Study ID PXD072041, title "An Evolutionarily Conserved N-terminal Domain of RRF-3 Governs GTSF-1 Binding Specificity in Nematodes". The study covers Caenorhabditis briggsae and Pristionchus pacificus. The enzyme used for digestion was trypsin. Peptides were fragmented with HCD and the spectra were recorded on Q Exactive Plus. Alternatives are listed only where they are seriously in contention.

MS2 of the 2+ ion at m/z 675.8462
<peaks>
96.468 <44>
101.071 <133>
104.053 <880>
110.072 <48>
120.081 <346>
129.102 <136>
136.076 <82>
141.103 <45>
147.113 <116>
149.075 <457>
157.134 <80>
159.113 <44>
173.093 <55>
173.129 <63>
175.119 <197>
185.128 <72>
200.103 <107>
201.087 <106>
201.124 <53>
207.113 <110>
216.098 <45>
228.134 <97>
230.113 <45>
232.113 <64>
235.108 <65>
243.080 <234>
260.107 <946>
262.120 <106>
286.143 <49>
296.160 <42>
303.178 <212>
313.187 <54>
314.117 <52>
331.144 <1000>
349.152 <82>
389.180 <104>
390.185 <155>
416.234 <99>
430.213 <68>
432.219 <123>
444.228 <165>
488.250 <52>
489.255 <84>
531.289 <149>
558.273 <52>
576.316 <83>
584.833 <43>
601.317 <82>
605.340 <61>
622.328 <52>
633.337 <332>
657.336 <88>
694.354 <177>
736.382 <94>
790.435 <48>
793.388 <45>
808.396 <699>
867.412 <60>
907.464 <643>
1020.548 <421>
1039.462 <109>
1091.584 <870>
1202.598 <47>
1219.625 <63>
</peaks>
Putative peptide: MQALVNYVEQR
P(correct): 0.99
Monoisotopic mass: 1349.6762 Da | Precursor error: +1.2 ppm | Backbone bonds with an ion: 9 of 10 | Protein: Uncharacterized protein (WBGene00117036, A0A2A6CP70) | Protein positions: 195-205 | Protein's organism: Pristionchus pacificus | Precursor neutral mass: 1349.678 Da
Explained peaks: immonium Q = 101.071; immonium M = 104.053; immonium Y = 136.076; AL-28 internal = 157.134; y1 = 175.119; AL internal = 185.128; QA internal = 200.103; a2 = 232.113; b2-17 = 243.080; b2 = 260.107; y2 = 303.178; QAL internal = 313.187; b3-17 = 314.117; b3 = 331.144; a4 = 416.234; y3 = 432.219; b4 = 444.228; y4 = 531.289; y10-18^2 = 601.317; b6 = 657.336; y5 = 694.354; y6 = 808.396; y7 = 907.464; y8 = 1020.548; y9 = 1091.584